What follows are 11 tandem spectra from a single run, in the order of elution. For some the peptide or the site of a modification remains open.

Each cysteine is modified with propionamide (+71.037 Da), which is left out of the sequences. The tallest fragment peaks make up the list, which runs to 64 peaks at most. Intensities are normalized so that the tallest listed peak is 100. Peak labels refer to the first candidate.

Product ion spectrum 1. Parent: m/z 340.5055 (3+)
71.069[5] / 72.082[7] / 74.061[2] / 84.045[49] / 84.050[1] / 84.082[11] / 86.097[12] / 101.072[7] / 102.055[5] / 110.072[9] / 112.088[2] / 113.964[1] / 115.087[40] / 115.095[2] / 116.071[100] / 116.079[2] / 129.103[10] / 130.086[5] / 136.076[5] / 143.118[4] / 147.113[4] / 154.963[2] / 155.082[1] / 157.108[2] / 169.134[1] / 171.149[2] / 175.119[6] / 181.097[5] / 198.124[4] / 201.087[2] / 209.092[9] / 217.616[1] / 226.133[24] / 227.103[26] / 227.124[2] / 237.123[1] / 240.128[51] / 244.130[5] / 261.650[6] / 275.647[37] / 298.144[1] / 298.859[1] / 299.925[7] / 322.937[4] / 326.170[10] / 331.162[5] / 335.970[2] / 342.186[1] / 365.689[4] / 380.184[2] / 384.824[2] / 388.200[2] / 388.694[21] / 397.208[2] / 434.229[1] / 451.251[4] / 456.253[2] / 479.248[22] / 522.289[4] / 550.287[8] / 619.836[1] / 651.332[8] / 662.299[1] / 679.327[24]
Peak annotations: 116.071 = y1 +P, 244.130 = y2 +Q, 342.186 = b3 +RQG, 479.248 = b4 +H, 240.128 = b4 2+, 550.287 = b5 +A, 275.647 = b5 2+, 679.327 = b6 +E, 388.694 = b7 2+ +P, 227.103 = y2-NH3, 662.299 = b6-NH3, 331.162 = b6-H2O 2+, 380.184 = b7-NH3 2+, 451.251 = a4, 522.289 = a5, 651.332 = a6, 201.087 = internal-AE, 84.045 = imm(E-H2O), 101.072 = imm(Q), 102.055 = imm(E), 110.072 = imm(H), 112.088 = imm(R-NH3)
Top hit: RQGHAEPQP 0.99
Elemental formula: C42H66N16O14
Error: +0.2 ppm
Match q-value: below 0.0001
Residues whose order the peaks leave open: R1-G3

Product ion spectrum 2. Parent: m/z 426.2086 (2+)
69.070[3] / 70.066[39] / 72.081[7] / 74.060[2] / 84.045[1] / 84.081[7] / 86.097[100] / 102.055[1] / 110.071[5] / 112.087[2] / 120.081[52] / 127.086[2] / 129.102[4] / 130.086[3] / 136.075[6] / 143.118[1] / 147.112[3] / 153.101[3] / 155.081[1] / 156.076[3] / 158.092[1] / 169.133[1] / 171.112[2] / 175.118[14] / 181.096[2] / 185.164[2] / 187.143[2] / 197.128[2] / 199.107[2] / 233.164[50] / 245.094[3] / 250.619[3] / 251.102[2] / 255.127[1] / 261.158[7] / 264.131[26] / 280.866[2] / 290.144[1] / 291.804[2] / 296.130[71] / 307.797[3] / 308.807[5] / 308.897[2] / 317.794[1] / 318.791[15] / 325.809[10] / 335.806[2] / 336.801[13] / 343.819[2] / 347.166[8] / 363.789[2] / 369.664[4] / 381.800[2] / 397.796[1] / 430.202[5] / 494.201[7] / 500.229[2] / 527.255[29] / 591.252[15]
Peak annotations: 175.118 = y1 +R, 290.144 = y2 +D, 347.166 = y3 +G, 494.201 = y4 +M(+15.99), 591.252 = y5 +P, 296.130 = y5 2+, 369.664 = y6 2+ +F, 261.158 = b2 +IF, 158.092 = y1-NH3, 430.202 = y4-CH4SO, 527.255 = y5-CH4SO, 264.131 = y5-CH4SO 2+, 233.164 = a2, 245.094 = internal-PM(+15.99), 70.066 = imm(P), 86.097 = imm(L/I), 112.087 = imm(R-NH3), 120.081 = imm(F)
Top hit: IFPM(+15.99)GDR 0.99
Elemental formula: C37H58N10O11S
Error: +2.3 ppm
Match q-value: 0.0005
Residues whose order the peaks leave open: none

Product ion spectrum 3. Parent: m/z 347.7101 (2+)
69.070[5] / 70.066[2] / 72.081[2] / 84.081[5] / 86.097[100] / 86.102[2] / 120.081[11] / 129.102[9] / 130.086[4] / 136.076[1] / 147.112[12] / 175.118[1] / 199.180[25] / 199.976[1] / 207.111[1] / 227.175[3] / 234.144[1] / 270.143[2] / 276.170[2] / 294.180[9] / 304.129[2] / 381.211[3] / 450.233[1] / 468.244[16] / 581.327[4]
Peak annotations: 468.244 = y5, 581.327 = y6 +L, 227.175 = b2 +LL, 450.233 = y5-H2O, 199.180 = a2, 70.066 = imm(P), 86.097 = imm(L/I)
Top hit: LLPPASP 0.25 or LIPPASP 0.25 or ILPPASP 0.25 or something else 0.25

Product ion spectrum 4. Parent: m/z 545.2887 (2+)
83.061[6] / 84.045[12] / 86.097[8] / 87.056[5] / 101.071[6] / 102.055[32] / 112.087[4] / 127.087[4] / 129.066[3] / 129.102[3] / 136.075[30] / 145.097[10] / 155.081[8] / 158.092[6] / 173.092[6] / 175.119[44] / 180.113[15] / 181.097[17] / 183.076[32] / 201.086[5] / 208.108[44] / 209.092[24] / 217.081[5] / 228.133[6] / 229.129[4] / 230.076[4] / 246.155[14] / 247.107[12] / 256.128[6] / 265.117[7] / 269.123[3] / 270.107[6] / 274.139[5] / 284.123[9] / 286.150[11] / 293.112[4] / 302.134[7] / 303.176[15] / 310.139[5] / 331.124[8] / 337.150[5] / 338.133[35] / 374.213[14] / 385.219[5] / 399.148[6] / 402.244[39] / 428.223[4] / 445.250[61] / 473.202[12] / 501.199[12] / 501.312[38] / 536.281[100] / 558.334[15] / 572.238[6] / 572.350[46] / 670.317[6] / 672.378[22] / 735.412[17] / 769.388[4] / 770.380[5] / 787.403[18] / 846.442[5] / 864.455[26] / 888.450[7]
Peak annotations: 175.119 = y1 +R, 303.176 = y2 +Q, 402.244 = y3 +V, 501.312 = y4 +V, 572.350 = y5 +A, 735.412 = y6 +Y, 864.455 = y7 +E, 787.403 = b7, 158.092 = y1-NH3, 286.150 = y2-NH3, 385.219 = y3-NH3, 846.442 = y7-H2O, 208.108 = b2-H2O, 209.092 = b2-NH3, 337.150 = b3-H2O, 338.133 = b3-NH3, 501.199 = b4-NH3, 572.238 = b5-NH3, 670.317 = b6-H2O, 769.388 = b7-H2O, 101.071 = a1, 536.281 = precursor-H2O 2+, 228.133 = internal-VQ, 265.117 = internal-EY-CO, 293.112 = internal-EY, 84.045 = imm(E-H2O), 102.055 = imm(E), 112.087 = imm(R-NH3), 136.075 = imm(Y)
Top hit: QPEYAVVQR 0.99
Elemental formula: C48H76N14O15
Error: +1.3 ppm
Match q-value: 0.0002
Residues whose order the peaks leave open: Q1-P2

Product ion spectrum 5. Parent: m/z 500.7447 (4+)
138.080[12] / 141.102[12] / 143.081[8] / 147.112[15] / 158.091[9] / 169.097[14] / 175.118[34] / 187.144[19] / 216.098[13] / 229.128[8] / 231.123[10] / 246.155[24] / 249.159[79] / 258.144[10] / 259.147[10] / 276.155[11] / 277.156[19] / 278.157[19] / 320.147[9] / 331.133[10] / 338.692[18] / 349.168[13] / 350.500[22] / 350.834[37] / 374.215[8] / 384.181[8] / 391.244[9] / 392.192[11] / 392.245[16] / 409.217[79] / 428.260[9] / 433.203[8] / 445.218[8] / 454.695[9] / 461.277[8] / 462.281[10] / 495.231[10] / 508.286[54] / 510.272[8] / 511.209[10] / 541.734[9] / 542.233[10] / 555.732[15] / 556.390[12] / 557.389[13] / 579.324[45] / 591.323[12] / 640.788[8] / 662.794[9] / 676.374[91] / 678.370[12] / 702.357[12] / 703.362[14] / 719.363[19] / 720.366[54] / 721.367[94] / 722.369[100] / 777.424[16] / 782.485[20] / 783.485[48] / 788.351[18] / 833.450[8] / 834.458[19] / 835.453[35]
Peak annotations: 175.118 = y1 +R, 246.155 = y2 +A, 409.217 = y3 +Y, 508.286 = y4 +V, 579.324 = y5 +A, 676.374 = y6 +P, 338.692 = y6 2+, 777.424 = y7 +T, 555.732 = b9 2+, 662.794 = b11 2+ +LT, 158.091 = y1-NH3, 229.128 = y2-NH3, 392.192 = y3-NH3
Top hit: KHNNCM(+15.99)ASHLTPAVYAR 0.99
Elemental formula: C84H134N28O25S2
Error: -1.0 ppm
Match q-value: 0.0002
Residues whose order the peaks leave open: K1-H9

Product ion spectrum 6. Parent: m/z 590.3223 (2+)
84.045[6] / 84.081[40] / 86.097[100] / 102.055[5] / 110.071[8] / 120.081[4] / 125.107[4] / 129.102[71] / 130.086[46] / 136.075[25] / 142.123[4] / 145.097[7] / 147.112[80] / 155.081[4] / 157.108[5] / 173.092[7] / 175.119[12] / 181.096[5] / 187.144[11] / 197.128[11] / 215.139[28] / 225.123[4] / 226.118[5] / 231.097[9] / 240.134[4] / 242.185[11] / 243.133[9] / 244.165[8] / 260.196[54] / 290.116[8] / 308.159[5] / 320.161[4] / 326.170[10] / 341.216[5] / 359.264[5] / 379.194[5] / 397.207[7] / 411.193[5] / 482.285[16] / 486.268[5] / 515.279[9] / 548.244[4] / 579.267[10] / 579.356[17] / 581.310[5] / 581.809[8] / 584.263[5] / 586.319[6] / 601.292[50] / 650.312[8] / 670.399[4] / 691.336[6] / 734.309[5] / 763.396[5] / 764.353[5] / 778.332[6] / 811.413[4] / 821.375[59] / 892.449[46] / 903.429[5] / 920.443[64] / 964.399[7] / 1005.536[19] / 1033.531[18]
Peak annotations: 147.112 = y1 +K, 260.196 = y2 +L, 359.264 = y3 +V, 486.268 = b4, 601.292 = b5 +D, 764.353 = b6 +Y, 821.375 = b7 +G, 411.193 = b7 2+, 920.443 = b8 +V, 1033.531 = b9 +L, 129.102 = y1-H2O, 130.086 = y1-NH3, 242.185 = y2-H2O, 584.263 = b5-NH3, 892.449 = a8, 1005.536 = a9, 581.310 = precursor-H2O 2+, 581.809 = precursor-NH3 2+, 320.161 = internal-YGV, 84.045 = imm(E-H2O), 84.081 = imm(K-NH3), 86.097 = imm(L/I), 102.055 = imm(E), 136.075 = imm(Y)
Top hit: RLSEDYGVLK 0.99
Elemental formula: C52H86N14O17
Error: +0.4 ppm
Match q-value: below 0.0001
Residues whose order the peaks leave open: R1-E4

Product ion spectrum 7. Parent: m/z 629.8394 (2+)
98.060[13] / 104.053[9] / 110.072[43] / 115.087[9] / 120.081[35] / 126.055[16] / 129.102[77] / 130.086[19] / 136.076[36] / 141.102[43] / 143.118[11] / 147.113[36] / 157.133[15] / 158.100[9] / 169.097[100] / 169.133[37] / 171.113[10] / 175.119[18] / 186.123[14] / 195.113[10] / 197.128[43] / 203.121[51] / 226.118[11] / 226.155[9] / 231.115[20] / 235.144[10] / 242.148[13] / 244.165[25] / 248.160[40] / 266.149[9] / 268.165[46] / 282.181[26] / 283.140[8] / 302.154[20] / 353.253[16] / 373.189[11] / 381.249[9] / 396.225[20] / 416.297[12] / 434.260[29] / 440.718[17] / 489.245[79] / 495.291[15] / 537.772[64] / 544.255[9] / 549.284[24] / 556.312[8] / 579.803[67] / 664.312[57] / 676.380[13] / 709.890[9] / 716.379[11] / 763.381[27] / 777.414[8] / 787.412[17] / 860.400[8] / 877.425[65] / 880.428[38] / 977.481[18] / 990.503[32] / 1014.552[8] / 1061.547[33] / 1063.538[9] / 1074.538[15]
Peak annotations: 147.113 = y1 +K, 244.165 = y2 +P, 716.379 = y6, 787.412 = y7 +A, 231.115 = b2 +MV, 302.154 = b3 +A, 373.189 = b4 +A, 129.102 = y1-H2O, 130.086 = y1-NH3, 226.155 = y2-H2O, 203.121 = a2, 104.053 = imm(M)
Top hit: MVAAVACAQVPK 0.90
Elemental formula: C54H95N15O15S2
Error: +5.5 ppm
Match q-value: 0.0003
Residues whose order the peaks leave open: M1-V2, C7-V10

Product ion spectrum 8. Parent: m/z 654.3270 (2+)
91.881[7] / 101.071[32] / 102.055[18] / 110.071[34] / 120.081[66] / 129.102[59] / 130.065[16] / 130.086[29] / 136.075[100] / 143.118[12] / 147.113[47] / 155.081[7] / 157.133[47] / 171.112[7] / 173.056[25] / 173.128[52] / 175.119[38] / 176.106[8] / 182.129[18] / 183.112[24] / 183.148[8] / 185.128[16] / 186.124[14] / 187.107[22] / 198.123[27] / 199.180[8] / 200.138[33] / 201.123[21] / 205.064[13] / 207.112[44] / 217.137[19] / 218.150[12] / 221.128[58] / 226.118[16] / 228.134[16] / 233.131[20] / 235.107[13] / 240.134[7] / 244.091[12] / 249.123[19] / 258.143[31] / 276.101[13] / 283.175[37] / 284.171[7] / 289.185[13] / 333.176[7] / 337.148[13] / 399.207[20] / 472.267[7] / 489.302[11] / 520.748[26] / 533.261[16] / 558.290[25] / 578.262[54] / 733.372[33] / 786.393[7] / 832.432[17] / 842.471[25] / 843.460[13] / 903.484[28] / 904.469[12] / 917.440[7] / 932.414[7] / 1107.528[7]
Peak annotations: 147.113 = y1 +K, 218.150 = y2 +A, 289.185 = y3 +A, 489.302 = y5 +TV, 733.372 = y7 +ED, 832.432 = y8 +V, 903.484 = y9 +A, 1107.528 = y11 +GM(+15.99), 201.123 = b2 +SL, 258.143 = b3 +G, 129.102 = y1-H2O, 130.086 = y1-NH3, 200.138 = y2-H2O, 183.112 = b2-H2O, 240.134 = b3-H2O, 173.128 = a2, 276.101 = internal-GM(+15.99)A, 102.055 = imm(E)
Top hit: SLGM(+15.99)AVEDTVAAK 0.99
Elemental formula: C54H94N14O21S
Error: -3.4 ppm
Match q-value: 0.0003
Residues whose order the peaks leave open: S1-L2, E7-D8, T9-V10

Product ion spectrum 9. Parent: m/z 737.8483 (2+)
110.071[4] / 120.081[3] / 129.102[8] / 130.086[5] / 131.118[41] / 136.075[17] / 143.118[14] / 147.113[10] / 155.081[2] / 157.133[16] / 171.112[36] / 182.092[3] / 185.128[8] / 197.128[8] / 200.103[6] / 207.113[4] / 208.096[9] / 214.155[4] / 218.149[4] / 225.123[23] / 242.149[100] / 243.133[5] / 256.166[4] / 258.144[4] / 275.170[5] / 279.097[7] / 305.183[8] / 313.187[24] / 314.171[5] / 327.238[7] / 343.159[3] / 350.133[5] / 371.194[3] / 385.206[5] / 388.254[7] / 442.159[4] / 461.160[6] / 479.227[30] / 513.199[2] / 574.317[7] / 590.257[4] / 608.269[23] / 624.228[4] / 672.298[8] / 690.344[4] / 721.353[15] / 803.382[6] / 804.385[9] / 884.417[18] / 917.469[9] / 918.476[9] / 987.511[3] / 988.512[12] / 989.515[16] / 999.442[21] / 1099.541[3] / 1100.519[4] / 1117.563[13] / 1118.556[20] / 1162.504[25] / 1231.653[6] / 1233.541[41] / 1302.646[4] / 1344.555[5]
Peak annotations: 147.113 = y1 +K, 218.149 = y2 +A, 305.183 = y3 +S, 479.227 = y4 +C, 608.269 = y5 +E, 721.353 = y6 +L, 884.417 = y7 +Y, 999.442 = y8 +D, 1162.504 = y9 +Y, 1233.541 = y10 +A, 242.149 = b2 +IQ, 313.187 = b3 +A, 129.102 = y1-H2O, 130.086 = y1-NH3, 590.257 = y5-H2O, 672.298 = y11-H2O 2+, 225.123 = b2-NH3, 214.155 = a2, 200.103 = internal-QA, 243.133 = internal-LE, 279.097 = internal-YD, 350.133 = internal-AYD, 442.159 = internal-YDY, 513.199 = internal-AYDY, 136.075 = imm(Y)
Top hit: IQAYDYLECSAK 0.99
Elemental formula: C65H99N15O22S
Error: +0.7 ppm
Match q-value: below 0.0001
Residues whose order the peaks leave open: I1-Q2

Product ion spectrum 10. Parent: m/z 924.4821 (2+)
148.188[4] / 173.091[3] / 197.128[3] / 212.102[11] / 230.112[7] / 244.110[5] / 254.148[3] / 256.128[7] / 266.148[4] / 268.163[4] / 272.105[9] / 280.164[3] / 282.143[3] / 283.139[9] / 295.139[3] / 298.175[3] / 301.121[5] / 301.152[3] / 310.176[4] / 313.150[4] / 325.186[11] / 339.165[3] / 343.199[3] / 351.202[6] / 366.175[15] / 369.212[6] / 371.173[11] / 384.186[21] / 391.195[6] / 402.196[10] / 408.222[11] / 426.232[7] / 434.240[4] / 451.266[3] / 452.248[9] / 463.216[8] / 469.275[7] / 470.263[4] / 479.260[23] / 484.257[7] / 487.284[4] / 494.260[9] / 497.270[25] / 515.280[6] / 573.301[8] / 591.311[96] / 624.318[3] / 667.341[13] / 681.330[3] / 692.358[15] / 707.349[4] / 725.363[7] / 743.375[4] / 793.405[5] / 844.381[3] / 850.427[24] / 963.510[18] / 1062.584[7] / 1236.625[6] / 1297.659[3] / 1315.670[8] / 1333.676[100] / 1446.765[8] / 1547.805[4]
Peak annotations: 310.176 = y2 +YK, 494.260 = y4 +PS, 591.311 = y5 +P, 692.358 = y6 +T, 793.405 = y7 +T, 850.427 = y8 +G, 963.510 = y9 +L, 1062.584 = y10 +V, 1236.625 = y11 +C, 1333.676 = y12 +P, 667.341 = y12 2+, 1446.765 = y13 +L, 1547.805 = y14 +T, 230.112 = b3 +GAT, 301.152 = b4 +A, 402.196 = b5 +T, 515.280 = b6 +L, 573.301 = y5-H2O, 1315.670 = y12-H2O, 212.102 = b3-H2O, 283.139 = b4-H2O, 384.186 = b5-H2O, 497.270 = b6-H2O, 487.284 = a6, 173.091 = internal-AT, 244.110 = internal-PC-CO, 272.105 = internal-PC, 282.143 = internal-PPS, 371.173 = internal-PCV, 484.257 = internal-LPCV
Top hit: GATATLPCVLGTTPPSYK 0.99
Elemental formula: C82H134N20O26S
Error: -0.1 ppm
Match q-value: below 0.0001
Residues whose order the peaks leave open: G1-T3, P15-S16, Y17-K18

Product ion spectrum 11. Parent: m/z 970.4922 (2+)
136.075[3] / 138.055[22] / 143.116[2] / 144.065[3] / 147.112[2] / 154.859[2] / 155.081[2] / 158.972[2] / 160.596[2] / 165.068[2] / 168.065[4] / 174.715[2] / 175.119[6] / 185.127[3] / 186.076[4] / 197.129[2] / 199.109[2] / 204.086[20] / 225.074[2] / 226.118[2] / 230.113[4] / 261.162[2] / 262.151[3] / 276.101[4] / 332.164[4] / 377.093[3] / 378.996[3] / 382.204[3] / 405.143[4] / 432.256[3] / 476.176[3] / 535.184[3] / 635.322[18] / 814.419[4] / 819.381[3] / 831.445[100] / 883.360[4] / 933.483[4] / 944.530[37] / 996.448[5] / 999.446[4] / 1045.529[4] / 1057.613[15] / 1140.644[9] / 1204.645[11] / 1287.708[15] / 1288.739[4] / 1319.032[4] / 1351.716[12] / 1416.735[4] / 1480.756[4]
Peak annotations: 175.119 = y1 +R, 635.322 = y6, 831.445 = y8 +PV, 944.530 = y9 +L, 1057.613 = y10 +I, 1204.645 = y11 +M(+15.99), 1351.716 = y12 +F, 1480.756 = y13 +E, 185.127 = b2 +LA, 332.164 = b3 +M(+15.99), 883.360 = b7, 996.448 = b8 +I, 814.419 = y8-NH3, 1140.644 = y11-CH4SO, 1287.708 = y12-CH4SO, 1045.529 = b9-CH4SO, 197.129 = internal-PV, 276.101 = internal-M(+15.99)Q, 405.143 = internal-M(+15.99)QE, 476.176 = internal-AM(+15.99)QE
Top hit: LAM(+15.99)QEFM(+15.99)ILPVGAANFR 0.99
Elemental formula: C87H138N22O24S2
Error: +0.1 ppm
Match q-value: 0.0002
Residues whose order the peaks leave open: L1-A2, P10-V11, G12-F16

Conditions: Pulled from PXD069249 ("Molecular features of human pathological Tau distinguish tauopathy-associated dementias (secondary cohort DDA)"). The origin of the sample is Homo sapiens. Conditions of this sample: material: brain tissue, Brodmann area 39; extract: sarkosyl-insoluble fraction; clinical group: corticobasal degeneration. Proteolysis: trypsin. Spectra were acquired by HCD fragmentation; the instrument was Q Exactive HF.